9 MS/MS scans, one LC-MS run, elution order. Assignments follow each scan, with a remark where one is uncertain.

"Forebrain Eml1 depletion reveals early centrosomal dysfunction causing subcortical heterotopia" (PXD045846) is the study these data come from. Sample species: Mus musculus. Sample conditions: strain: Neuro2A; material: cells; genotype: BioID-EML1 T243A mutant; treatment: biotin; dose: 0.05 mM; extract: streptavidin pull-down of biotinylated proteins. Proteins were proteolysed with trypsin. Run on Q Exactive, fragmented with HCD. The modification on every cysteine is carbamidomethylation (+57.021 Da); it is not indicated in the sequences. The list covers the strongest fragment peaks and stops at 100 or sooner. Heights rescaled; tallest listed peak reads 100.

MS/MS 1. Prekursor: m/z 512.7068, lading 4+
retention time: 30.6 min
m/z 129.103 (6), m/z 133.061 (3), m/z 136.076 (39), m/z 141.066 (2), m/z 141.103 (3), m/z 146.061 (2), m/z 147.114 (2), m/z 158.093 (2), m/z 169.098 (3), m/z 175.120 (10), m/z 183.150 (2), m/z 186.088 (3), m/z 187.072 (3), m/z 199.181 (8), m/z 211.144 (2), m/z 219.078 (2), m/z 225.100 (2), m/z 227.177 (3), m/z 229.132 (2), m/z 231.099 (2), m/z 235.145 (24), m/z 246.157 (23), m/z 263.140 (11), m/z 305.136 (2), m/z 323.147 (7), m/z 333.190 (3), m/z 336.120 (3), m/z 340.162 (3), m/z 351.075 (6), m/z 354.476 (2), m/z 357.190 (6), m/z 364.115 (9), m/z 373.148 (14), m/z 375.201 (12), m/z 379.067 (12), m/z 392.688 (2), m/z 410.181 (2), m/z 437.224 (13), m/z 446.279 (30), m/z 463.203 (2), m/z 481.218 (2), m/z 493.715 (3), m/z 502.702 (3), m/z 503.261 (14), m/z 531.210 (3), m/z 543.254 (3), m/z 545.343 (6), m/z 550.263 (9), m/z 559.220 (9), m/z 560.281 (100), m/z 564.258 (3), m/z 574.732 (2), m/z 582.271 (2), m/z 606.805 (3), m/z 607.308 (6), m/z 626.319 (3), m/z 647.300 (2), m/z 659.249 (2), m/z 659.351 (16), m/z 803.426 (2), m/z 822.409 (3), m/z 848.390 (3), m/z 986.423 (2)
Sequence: unassigned

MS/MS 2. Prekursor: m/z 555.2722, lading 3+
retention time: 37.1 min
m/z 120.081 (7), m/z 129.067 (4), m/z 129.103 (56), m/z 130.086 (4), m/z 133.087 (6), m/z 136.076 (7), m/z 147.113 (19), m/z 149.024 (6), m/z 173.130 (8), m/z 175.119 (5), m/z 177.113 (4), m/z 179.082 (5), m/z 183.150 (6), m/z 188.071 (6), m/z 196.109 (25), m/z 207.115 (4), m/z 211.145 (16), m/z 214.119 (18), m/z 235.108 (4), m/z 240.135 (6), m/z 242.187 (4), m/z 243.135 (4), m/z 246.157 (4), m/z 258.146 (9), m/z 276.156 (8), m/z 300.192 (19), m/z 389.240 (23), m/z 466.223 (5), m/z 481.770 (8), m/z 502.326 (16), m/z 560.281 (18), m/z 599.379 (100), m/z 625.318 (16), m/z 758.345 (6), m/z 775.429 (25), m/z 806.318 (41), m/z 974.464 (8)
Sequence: unassigned

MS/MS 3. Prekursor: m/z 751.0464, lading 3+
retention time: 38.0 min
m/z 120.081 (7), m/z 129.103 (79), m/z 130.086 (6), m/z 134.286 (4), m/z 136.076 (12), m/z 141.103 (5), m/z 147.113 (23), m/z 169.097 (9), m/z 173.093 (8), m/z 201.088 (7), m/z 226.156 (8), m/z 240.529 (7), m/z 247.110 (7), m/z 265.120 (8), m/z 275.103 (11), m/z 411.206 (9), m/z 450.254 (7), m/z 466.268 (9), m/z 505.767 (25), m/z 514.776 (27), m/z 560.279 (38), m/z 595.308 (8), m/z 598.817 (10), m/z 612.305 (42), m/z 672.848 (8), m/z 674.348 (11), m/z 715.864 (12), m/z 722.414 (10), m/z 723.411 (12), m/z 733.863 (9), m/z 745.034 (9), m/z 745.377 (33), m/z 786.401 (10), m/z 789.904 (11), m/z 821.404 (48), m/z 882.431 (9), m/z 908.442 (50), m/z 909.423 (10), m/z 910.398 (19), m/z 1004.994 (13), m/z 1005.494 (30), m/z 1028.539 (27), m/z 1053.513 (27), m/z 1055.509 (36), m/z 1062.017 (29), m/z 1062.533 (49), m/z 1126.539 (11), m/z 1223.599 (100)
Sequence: KNSESKPKEPAFSPEEGYVK
Reliability: 99%
Not ruled out: none found
Assigned peaks: 1223.599 y11, 129.103 y1-H2O, 908.442 y8, 821.404 y7, 612.305 y11(2+), 1055.509 y9, 745.377 prec-NH3(3+), 1005.494 y18(2+) iso1, 1062.017 y19(2+), 1028.539 b9, 1053.513 y19-NH3(2+), 514.776 b9(2+), 505.767 b9-H2O(2+), 147.113 y1, 1004.994 y18(2+), 715.864 b13(2+), 136.076 immonium Y, 674.348 b6, 1126.539 y10, 598.817 b11(2+), 411.206 y7(2+), 466.268 y4, 169.097 int. PA, 745.034 prec-H2O(3+), 595.308 y5, 265.120 b5-NH3(2+), 226.156 int. KP, 120.081 immonium F, 450.254 b8(2+), 130.086 y1-NH3, 141.103 int. PA-CO

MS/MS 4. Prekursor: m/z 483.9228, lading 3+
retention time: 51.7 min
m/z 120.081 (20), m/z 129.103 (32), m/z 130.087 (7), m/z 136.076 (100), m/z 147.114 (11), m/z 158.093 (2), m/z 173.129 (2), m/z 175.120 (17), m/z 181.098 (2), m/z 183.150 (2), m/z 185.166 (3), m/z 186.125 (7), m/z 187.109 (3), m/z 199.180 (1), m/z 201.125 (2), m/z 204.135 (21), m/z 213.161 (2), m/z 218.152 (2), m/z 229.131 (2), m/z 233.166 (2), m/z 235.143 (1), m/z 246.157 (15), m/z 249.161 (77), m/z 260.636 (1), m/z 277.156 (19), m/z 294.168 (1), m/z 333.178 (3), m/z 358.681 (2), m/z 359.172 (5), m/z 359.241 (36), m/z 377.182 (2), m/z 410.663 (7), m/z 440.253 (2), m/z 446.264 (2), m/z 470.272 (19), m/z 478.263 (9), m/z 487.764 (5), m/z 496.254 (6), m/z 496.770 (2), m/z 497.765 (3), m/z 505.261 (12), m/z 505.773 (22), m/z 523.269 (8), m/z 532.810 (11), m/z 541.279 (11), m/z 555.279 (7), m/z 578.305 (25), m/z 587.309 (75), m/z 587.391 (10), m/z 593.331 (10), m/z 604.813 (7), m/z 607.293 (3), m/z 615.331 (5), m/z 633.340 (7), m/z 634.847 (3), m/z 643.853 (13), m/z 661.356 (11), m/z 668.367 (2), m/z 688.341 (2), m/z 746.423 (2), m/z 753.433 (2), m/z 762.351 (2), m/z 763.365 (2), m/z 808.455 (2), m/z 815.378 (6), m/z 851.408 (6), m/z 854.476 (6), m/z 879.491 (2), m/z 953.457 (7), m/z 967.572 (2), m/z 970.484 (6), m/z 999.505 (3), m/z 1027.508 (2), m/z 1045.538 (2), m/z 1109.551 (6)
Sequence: unidentified

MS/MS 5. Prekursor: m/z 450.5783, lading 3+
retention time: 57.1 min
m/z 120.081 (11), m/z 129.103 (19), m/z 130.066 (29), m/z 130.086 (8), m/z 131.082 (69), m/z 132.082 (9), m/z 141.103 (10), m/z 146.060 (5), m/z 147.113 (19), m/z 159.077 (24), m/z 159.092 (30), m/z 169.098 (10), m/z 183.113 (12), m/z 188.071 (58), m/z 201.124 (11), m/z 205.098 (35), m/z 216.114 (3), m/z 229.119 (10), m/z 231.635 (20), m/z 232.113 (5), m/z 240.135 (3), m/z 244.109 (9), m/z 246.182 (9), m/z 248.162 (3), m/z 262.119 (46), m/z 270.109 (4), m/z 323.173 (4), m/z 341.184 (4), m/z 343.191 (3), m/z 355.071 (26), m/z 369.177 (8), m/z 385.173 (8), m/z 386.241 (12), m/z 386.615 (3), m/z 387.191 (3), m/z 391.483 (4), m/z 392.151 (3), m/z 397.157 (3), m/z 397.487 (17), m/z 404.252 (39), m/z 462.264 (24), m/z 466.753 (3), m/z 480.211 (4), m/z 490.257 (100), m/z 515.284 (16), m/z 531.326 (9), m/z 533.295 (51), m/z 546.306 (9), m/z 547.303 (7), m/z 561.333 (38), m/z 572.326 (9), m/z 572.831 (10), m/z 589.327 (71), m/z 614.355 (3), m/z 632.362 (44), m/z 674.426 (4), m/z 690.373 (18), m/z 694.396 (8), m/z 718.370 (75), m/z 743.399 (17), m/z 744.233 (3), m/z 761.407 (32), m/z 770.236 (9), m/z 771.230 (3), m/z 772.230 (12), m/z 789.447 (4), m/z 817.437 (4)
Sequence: RWFVEVEGTVK
Reliability: 99%
Not ruled out: none found
Assigned peaks: 490.257 b3, 718.370 b5, 589.327 b4, 131.082 int. GT-CO, 533.295 y5, 632.362 y6, 404.252 y4, 561.333 a4, 761.407 y7, 159.092 immonium W, 462.264 a3, 159.077 int. GT, 147.113 y1, 129.103 y1-H2O, 690.373 a5, 743.399 y7-H2O, 515.284 y5-H2O, 183.113 int. TV-H2O, 386.241 y4-H2O, 201.124 int. TV, 120.081 immonium F, 229.119 int. VE, 246.182 y2, 130.086 y1-NH3, 817.437 b6, 789.447 a6, 387.191 int. VEGT, 614.355 y6-H2O, 343.191 b2

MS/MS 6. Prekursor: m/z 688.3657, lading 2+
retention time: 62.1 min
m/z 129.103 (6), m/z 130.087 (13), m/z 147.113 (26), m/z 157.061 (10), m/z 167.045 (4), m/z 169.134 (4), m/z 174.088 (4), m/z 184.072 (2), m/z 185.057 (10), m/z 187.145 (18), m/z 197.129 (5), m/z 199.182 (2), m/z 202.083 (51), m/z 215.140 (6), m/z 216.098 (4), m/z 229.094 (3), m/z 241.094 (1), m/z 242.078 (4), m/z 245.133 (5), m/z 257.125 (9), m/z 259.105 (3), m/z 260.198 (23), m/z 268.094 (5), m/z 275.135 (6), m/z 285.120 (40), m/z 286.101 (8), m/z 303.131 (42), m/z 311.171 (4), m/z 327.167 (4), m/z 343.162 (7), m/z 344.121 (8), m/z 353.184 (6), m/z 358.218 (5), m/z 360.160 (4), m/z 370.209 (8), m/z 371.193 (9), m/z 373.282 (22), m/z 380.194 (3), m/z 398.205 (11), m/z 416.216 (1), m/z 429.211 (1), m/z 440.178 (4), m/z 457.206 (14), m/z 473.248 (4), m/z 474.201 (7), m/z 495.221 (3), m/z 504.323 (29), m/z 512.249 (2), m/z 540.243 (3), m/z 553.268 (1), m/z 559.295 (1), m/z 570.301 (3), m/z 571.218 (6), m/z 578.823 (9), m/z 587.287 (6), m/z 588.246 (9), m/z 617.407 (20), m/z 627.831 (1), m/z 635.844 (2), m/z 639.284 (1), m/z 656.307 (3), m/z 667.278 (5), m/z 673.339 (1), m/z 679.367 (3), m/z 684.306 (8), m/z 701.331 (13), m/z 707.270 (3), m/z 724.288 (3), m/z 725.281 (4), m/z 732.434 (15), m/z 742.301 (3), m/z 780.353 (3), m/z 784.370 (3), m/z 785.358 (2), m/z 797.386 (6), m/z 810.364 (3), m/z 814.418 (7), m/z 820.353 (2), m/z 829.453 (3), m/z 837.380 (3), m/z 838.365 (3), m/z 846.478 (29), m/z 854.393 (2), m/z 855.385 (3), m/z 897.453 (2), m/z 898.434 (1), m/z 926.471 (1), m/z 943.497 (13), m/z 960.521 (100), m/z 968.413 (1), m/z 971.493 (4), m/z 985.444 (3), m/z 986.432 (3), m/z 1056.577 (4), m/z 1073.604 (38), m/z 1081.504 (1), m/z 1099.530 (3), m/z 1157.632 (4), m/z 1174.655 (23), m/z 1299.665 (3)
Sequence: no confident match

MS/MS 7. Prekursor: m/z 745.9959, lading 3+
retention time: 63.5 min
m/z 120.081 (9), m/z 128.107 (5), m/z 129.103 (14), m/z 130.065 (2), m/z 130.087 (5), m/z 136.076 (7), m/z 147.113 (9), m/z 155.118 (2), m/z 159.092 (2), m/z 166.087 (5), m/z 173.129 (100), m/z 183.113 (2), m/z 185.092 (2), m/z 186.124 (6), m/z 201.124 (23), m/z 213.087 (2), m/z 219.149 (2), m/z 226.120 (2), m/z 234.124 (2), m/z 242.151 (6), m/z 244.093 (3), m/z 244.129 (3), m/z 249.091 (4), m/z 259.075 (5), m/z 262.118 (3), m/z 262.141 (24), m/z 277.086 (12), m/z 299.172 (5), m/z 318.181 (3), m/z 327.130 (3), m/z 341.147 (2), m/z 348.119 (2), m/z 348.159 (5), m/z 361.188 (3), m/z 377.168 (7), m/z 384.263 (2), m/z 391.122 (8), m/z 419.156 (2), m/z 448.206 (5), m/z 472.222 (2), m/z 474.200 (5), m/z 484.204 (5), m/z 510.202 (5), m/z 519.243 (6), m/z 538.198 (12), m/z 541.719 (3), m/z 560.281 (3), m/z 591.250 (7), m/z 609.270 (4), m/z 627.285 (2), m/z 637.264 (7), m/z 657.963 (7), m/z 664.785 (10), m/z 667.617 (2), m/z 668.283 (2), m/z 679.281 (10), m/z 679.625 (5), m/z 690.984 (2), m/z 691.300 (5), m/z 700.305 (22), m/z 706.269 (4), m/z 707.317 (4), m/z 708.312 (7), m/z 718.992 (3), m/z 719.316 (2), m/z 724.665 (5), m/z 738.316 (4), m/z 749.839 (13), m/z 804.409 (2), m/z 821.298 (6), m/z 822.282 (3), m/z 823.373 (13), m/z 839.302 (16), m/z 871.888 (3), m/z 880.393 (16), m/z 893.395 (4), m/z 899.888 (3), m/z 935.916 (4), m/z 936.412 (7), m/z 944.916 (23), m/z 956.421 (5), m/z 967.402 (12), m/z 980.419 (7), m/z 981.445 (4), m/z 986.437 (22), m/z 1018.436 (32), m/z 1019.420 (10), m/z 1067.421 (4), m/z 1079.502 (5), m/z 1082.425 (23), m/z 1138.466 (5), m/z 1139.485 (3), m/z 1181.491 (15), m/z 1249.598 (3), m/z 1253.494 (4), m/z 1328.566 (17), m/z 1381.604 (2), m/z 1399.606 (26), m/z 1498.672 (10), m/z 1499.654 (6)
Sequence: TVM[Oxidation]ENFVAFVDKCCAADDK
Reliability: 99%
Not ruled out: none found
Assigned peaks: 173.129 a2, 1018.436 y17(2+), 1399.606 y12, 262.141 y2, 944.916 y16(2+), 201.124 b2, 1082.425 y9, 986.437 y17-CH4SO(2+), 700.305 y12(2+), 1328.566 y11, 880.393 y15(2+), 839.302 y7, 1181.491 y10, 129.103 y1-H2O, 749.839 y13(2+), 823.373 y14(2+), 967.402 y8, 277.086 int. M[Oxidation]E, 538.198 int. M[Oxidation]ENF, 664.785 y11(2+), 1498.672 y13, 679.281 y6, 147.113 y1, 120.081 immonium F, 936.412 y16-NH3(2+), 377.168 y3, 591.250 b5, 821.298 y7-H2O, 519.243 y5, 348.159 b3, 259.075 int. M[Oxidation]E-H2O, 484.204 y8(2+), 691.300 y12-H2O(2+), 130.087 y1-NH3, 724.665 prec-CH4SO(3+), 448.206 y4, 249.091 int. M[Oxidation]E-CO, 935.916 y16-H2O(2+), 738.316 b6, 318.181 int. FVA, 361.188 int. NFV, 541.719 y9(2+), 871.888 y15-NH3(2+), 244.093 int. EN, 244.129 y2-H2O, 262.118 int. NF, 822.282 y7-NH3, 183.113 b2-H2O, 234.124 int. NF-CO, 1381.604 y12-H2O

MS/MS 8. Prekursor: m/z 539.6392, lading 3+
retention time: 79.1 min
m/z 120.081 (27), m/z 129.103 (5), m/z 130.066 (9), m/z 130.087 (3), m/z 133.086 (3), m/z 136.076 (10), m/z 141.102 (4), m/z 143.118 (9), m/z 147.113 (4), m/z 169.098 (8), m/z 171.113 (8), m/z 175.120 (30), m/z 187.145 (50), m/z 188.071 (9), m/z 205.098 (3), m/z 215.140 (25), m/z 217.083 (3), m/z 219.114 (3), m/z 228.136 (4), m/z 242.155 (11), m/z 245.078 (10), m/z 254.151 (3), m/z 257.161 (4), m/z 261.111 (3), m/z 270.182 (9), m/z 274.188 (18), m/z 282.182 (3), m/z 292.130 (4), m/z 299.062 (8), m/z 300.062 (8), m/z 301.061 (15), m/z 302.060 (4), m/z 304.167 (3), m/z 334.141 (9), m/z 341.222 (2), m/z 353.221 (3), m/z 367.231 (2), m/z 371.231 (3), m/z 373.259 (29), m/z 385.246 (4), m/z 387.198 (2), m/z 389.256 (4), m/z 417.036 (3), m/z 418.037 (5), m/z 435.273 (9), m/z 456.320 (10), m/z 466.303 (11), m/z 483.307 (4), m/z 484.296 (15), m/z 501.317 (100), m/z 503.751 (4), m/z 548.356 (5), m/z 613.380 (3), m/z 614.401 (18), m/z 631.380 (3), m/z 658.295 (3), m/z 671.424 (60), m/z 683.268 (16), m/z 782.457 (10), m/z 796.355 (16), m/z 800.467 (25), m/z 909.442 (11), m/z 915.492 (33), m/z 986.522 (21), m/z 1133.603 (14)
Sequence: no confident match

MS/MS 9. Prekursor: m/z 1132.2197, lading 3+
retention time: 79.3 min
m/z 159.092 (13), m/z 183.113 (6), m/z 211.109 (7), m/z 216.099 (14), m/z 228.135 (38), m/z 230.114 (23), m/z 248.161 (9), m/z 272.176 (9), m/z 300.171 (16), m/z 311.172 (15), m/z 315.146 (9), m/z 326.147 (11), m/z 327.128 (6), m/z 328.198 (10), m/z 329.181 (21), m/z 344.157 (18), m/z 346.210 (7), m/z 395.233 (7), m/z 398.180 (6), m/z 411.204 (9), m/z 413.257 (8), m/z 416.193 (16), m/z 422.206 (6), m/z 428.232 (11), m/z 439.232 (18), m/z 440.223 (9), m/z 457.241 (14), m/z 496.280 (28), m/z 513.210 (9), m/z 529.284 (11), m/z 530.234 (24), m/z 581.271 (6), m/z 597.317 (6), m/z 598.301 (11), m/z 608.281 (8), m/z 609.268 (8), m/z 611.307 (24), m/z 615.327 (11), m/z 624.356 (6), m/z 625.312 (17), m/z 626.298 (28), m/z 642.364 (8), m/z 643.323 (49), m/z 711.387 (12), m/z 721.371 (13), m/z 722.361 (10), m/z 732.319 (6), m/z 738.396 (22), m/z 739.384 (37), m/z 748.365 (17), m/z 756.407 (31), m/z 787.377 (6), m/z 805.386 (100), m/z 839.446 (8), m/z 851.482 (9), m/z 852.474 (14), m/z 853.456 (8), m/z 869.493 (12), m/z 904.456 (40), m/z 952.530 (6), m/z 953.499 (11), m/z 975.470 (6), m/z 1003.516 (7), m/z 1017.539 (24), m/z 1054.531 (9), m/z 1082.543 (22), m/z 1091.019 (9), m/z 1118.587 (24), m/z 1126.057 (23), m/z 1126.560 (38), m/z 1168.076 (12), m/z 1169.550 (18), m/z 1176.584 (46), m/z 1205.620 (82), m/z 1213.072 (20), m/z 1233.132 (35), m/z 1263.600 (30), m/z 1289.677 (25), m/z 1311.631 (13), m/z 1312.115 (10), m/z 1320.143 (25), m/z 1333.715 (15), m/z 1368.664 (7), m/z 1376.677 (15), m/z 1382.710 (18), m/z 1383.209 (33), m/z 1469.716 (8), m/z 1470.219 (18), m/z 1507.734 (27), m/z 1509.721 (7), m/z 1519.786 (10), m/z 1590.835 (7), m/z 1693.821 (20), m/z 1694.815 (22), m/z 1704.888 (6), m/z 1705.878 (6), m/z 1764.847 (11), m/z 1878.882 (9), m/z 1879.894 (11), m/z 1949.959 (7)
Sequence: no confident match